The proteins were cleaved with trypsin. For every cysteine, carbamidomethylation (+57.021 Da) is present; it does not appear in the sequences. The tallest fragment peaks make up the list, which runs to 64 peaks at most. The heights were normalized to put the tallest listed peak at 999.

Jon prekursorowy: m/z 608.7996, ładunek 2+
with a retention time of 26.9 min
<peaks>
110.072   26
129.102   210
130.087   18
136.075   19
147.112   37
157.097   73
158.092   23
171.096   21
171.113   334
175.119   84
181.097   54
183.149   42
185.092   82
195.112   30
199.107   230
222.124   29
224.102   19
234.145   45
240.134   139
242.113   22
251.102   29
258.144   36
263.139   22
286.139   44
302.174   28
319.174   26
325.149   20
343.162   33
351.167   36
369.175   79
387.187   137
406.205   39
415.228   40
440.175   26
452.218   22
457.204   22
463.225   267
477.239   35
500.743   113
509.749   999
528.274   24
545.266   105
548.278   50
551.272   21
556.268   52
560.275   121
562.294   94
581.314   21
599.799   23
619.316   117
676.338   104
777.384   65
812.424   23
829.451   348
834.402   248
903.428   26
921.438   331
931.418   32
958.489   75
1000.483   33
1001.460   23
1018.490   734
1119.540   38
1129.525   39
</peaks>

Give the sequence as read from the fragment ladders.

The precursor at m/z 608.7996 with charge 2+ has a neutral mass of 1215.585 Da.

y series read C-terminus first; origin at water plus a proton (19.018):
y1 175.119: +156.101 = R
y3 319.174: +144.055 = a gap that may be G + S (this step gives no order)
y4 406.205: +87.031 = S
y5 463.225: +57.020 = G
y6 562.294: +99.069 = V
y7 676.338: +114.044 = N
y8 777.384: +101.046 = T
y9 834.402: +57.018 = G
y10 921.438: +87.036 = S
y11 1018.490: +97.052 = P
y12 1119.540: +101.050 = T
Last y ion to whole peptide (MH+): 97.05 = P

What the steps support is PTPSGTNVGS[gap 144.055]R; they leave the rest open.

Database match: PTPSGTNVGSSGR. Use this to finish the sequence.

144.055 = SG (calculated 144.053)
The whole peptide comes to 1215.584 Da, against 1215.585 measured.

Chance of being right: 99%
Fragment ions: internal VG-CO at 129.102 | internal VG at 157.097 | y1-NH3 at 158.092 | a2 at 171.113 | y1 at 175.119 | b2-H2O at 181.097 | internal PS at 185.092 | b2 at 199.107 | internal PSG-H2O at 224.102 | internal PSG at 242.113 | internal TPS at 286.139 | y3 at 319.174 | internal TPSG at 343.162 | y4 at 406.205 | y10-H2O²⁺ at 452.218 | internal PSGTN at 457.204 | y5 at 463.225 | y11-H2O²⁺ at 500.743 | y11²⁺ at 509.749 | y6-NH3 at 545.266 | y12-H2O²⁺ at 551.272 | y12²⁺ at 560.275 | y6 at 562.294 | parent-H2O²⁺ at 599.799 | y7 at 676.338 | y8 at 777.384 | y9 at 834.402 | y10-H2O at 903.428 | y10 at 921.438 | y11-H2O at 1000.483 | y11-NH3 at 1001.460 | y11 at 1018.490 | y12 at 1119.540